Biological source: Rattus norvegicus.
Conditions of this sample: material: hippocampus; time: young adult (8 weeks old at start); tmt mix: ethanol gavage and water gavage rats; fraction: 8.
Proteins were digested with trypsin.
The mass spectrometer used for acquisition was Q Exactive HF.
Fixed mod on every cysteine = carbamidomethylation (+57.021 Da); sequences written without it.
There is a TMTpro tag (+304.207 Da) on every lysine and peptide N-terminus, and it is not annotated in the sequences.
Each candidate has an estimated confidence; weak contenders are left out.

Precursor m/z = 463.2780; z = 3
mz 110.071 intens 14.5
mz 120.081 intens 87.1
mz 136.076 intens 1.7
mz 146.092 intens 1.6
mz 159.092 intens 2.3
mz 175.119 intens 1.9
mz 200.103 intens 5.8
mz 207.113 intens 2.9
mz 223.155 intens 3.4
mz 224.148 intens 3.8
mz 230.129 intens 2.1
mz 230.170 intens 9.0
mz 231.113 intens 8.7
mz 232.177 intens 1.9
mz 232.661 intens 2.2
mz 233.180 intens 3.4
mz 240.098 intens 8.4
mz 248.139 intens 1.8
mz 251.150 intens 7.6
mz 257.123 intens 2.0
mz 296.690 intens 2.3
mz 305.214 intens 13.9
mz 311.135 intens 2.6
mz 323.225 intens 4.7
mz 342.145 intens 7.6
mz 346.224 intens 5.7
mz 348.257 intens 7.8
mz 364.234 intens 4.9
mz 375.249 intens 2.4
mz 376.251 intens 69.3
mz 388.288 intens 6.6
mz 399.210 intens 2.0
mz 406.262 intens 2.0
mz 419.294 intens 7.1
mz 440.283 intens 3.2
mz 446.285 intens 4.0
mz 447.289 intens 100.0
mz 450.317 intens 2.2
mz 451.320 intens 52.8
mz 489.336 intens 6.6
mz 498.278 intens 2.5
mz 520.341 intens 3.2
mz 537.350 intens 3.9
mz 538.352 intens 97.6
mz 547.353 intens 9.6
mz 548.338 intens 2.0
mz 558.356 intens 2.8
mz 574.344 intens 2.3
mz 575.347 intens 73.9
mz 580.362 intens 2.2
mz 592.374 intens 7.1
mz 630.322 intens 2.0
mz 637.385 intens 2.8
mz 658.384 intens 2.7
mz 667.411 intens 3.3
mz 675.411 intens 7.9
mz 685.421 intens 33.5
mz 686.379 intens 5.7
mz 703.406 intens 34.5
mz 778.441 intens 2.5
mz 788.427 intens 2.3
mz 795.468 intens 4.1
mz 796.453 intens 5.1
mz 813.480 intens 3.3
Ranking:
1. AAQQFSK (confidence 99%)
PTMs: only the fixed ones
Elemental formula: C50[13C]14H104N12[15N]4O17
Calculated monoisotopic mass: 1386.8116 Da
Matched intensity: 79%
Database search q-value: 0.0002
Taxon: Rattus norvegicus
Stretches of unproven order: none
Peaks accounted for: 451.32 y1 +K | 538.35 y2 +S | 685.42 y3 +F | 813.48 y4 +Q | 376.25 b1 +A | 447.29 b2 +A | 575.35 b3 +Q | 703.41 b4 +Q | 520.34 y2-H2O | 667.41 y3-H2O | 795.47 y4-H2O | 796.45 y4-NH3 | 498.28 y6-NH3++ | 686.38 b4-NH3 | 348.26 a1 | 419.29 a2 | 547.35 a3 | 675.41 a4 | 200.10 internal-AQ | 257.12 internal-QQ | 120.08 Imm-F | 305.21 whole tag